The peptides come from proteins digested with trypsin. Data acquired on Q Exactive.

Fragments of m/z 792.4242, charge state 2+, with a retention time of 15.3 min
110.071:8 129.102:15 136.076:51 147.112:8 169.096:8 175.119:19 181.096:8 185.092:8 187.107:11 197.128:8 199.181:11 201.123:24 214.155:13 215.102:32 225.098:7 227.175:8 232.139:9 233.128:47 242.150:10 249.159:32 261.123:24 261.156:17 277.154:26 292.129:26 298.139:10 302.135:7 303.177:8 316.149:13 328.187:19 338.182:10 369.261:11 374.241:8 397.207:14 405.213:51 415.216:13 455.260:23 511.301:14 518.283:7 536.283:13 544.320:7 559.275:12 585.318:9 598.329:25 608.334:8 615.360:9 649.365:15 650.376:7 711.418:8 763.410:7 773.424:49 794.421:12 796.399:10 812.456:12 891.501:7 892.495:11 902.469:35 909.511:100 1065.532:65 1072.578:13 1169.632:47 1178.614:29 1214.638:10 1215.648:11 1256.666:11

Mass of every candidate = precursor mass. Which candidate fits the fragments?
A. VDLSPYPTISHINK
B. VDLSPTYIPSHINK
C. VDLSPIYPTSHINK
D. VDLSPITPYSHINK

Candidate A: VDLSPYPTISHINK. Matches among the b and y ions: 16 for A, 12 for B, 12 for C and 12 for D.

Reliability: 99%
Ions assigned: 909.511 is y8, 136.076 is immonium Y, 1169.632 is y10, 215.102 is b2, 598.329 is y5, 455.260 is y8++, 328.187 is b3, 261.156 is y2, 649.365 is PTISHI internal, 129.102 is y1-H2O, 511.301 is y4, 397.207 is b4-H2O, 316.149 is DLS internal, 415.216 is b4, 536.283 is PTISH internal, 1072.578 is y9, 812.456 is y7, 187.107 is a2, 1256.666 is y11, 892.495 is y8-NH3, 298.139 is DLS-H2O internal, 338.182 is ISH internal, 585.318 is y10++, 110.071 is immonium H, 147.112 is y1, 711.418 is y6, 374.241 is y3, 891.501 is y8-H2O